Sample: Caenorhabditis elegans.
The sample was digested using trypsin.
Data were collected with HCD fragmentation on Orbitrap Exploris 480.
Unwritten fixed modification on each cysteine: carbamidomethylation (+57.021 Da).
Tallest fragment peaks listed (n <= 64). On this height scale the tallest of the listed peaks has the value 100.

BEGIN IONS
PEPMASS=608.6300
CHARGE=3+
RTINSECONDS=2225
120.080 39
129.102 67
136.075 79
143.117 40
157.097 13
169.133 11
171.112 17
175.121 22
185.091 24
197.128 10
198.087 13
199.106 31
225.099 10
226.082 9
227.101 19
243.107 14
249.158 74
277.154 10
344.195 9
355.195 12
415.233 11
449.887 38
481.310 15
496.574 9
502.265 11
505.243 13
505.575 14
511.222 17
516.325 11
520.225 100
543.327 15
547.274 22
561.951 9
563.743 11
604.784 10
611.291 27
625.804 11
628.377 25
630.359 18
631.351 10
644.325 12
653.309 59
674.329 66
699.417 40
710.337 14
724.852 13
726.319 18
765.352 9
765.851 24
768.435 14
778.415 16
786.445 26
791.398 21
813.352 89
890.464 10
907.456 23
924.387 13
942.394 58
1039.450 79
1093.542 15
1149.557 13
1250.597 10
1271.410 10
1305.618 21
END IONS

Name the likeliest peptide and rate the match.
YIQNPDWEFDKVNR
Estimated probability: 0.99

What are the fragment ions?
120.080 imm. F | 136.075 imm. Y | 175.121 y1 | 249.158 a2 | 277.154 b2 | 516.325 y4 | 547.274 y8(2+) | 604.784 y9(2+) | 631.351 y5 | 653.309 y10(2+) | 710.337 y11(2+) | 765.352 y12-H2O(2+) | 765.851 y12-NH3(2+) | 778.415 y6 | 907.456 y7 | 1093.542 y8 | 1305.618 y10

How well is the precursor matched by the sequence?
The m/z should be 608.6286 in theory, so the error is +2.4 ppm.

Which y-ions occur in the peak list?
y1, y4, y5, y6, y7, y8, y9, y10 and y11.

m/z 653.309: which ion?
m/z 653.309 is assigned as y10(2+), that is, the last 10 residues (PDWEFDKVNR), charge 2+.